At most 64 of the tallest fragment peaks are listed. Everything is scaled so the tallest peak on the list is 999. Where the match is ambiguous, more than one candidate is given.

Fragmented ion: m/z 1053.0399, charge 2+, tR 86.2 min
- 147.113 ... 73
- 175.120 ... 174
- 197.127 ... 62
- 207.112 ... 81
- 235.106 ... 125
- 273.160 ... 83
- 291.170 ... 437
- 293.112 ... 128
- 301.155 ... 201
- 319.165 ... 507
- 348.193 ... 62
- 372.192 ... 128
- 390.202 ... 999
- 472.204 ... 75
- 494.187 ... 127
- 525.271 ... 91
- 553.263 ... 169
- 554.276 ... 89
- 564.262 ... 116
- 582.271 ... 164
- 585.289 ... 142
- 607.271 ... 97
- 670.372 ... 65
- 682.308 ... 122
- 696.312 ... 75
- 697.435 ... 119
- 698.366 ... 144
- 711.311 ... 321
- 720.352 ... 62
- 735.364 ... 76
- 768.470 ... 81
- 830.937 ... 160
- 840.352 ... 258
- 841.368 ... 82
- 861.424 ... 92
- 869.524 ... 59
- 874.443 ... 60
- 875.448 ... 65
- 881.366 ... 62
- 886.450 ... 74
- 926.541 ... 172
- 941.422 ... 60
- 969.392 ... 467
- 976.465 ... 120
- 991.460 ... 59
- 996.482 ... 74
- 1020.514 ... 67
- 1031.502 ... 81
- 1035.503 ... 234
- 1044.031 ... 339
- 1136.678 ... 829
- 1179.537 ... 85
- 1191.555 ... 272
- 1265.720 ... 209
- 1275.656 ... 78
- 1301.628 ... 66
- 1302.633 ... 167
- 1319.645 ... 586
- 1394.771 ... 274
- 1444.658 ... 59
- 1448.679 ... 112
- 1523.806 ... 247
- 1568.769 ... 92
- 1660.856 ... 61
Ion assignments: {"175.120": "y1", "554.276": "a5", "564.262": "b5-H2O", "582.271": "b5", "697.435": "y7", "711.311": "b6", "768.470": "y8", "830.937": "y16++", "840.352": "b7", "869.524": "y9", "874.443": "y17++", "926.541": "y10", "969.392": "b8", "1044.031": "p-H2O++", "1136.678": "y12", "1179.537": "b10", "1265.720": "y13", "1394.771": "y14", "1523.806": "y15", "1660.856": "y16"}
Top hit: [+26.0157]-ISMSHEEEPLGTAGPLALAR [leaning, 65%]; else none of these [doubtful, 35%]

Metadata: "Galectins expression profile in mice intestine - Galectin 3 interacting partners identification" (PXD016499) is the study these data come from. Sample from Mus musculus. The sample: strain: C57BL/6; material: jejunum enterocytes. Enzymatic digestion was performed using trypsin. The peptide ions were fragmented by HCD.